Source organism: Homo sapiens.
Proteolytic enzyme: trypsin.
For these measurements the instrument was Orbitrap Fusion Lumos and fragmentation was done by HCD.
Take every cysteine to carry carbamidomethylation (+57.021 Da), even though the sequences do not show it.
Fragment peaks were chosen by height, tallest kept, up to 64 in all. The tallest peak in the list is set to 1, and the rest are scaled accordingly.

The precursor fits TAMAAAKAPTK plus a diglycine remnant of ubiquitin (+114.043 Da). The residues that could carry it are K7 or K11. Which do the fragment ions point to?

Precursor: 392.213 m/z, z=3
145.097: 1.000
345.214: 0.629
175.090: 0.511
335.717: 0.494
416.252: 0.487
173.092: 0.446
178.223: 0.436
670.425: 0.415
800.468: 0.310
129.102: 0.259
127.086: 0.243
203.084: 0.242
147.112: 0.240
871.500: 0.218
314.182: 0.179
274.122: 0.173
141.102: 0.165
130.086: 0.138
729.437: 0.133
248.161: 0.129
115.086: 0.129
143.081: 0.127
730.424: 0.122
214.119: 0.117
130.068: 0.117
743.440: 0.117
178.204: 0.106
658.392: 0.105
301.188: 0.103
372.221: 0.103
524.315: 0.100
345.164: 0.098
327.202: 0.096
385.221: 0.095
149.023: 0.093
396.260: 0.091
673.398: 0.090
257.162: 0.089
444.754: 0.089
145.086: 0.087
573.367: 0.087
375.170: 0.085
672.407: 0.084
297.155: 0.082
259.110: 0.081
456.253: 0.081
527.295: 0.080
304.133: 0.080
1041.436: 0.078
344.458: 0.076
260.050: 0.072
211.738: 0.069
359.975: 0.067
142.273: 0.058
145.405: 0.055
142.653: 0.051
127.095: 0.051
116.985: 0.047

K7 bears the modification, and the peptide is TAMAAAK[GG]APTK. The site that agrees with y1 at 147.112, y3 at 345.214 and y4 at 416.252 is K7 and not K11.

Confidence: 99%
Ion assignments:
115.09 → int(AA-CO)
129.10 → y1-H2O
130.09 → y1-NH3
143.08 → int(AA)
145.10 → a2
147.11 → y1
173.09 → b2
175.09 → int(AM-CO)
203.08 → int(AM)
214.12 → int(AAA)
248.16 → y2
274.12 → int(AMA)
304.13 → b3
314.18 → int(AK[GG])
327.20 → y3-H2O
345.21 → y3
375.17 → b4
385.22 → int(AAK[GG])
416.25 → y4
658.39 → y5
800.47 → y7
871.50 → y8